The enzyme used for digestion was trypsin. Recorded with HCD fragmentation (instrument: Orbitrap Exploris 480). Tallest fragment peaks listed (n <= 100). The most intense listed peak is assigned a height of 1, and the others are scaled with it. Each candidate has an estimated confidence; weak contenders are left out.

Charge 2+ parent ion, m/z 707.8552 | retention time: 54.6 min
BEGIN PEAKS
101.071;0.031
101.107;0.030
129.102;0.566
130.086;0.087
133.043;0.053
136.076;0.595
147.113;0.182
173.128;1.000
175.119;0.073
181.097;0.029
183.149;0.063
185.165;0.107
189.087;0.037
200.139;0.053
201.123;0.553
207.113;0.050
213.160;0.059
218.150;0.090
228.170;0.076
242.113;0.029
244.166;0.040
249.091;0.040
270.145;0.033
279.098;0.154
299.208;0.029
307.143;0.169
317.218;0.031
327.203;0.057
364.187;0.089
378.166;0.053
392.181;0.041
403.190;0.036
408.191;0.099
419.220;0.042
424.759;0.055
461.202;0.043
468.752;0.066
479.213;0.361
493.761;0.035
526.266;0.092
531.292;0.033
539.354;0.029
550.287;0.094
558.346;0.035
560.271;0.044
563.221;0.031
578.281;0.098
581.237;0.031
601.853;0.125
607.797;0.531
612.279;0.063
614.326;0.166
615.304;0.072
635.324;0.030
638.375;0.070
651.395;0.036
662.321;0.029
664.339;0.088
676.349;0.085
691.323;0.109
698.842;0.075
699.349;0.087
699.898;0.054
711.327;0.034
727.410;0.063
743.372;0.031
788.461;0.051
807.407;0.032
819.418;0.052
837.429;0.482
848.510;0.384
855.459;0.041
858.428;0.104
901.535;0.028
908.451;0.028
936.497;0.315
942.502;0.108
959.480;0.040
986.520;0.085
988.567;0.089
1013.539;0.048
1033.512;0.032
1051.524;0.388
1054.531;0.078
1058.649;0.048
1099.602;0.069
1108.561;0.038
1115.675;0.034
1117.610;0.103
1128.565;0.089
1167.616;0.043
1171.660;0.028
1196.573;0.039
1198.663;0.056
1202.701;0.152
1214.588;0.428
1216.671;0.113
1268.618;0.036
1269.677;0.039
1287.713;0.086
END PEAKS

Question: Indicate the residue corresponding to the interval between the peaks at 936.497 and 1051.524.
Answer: The gap is 115.027, which matches aspartate (D), residue mass 115.027.

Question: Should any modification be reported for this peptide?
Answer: Yes, record carbamidomethylation on C11.

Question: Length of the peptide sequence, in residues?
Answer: It has 12 residues.

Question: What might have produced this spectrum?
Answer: SLYDVKPGFTC(cam)K
Est. probability: 0.99

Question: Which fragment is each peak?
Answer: 173.128 -> a2 | 136.076 -> imm Y | 129.102 -> y1-H2O | 201.123 -> b2 | 607.797 -> y10²⁺ | 837.429 -> y7 | 1214.588 -> y10 | 1051.524 -> y9 | 479.213 -> b4 | 936.497 -> y8 | 147.113 -> y1 | 307.143 -> y2 | 279.098 -> int(YD) | 691.323 -> y6-H2O | 408.191 -> y3 | 578.281 -> b5 | 550.287 -> a5 | 526.266 -> y9²⁺ | 364.187 -> b3 | 664.339 -> y11²⁺ | 130.086 -> y1-NH3 | 228.170 -> int(VK) | 468.752 -> y8²⁺ | 612.279 -> y5 | 378.166 -> int(YDV) | 133.043 -> imm C(cam) | 819.418 -> y7-H2O | 560.271 -> b5-H2O | 461.202 -> b4-H2O | 419.220 -> y7²⁺ | 392.181 -> int(LYD) | 1196.573 -> y10-H2O | 1108.561 -> b10 | 1033.512 -> y9-H2O | 101.107 -> imm K
Probably co-isolated: KAVESLTQELVAK [z=2] - 200.139 -> b2 | 218.150 -> y2 | 299.208 -> b3 | 317.218 -> y3 | 901.535 -> y8 | 986.520 -> b9 | 988.567 -> y9 | 1099.602 -> b10 | 1117.610 -> y10 | 1198.663 -> b11 | 1216.671 -> y11 | 1287.713 -> y12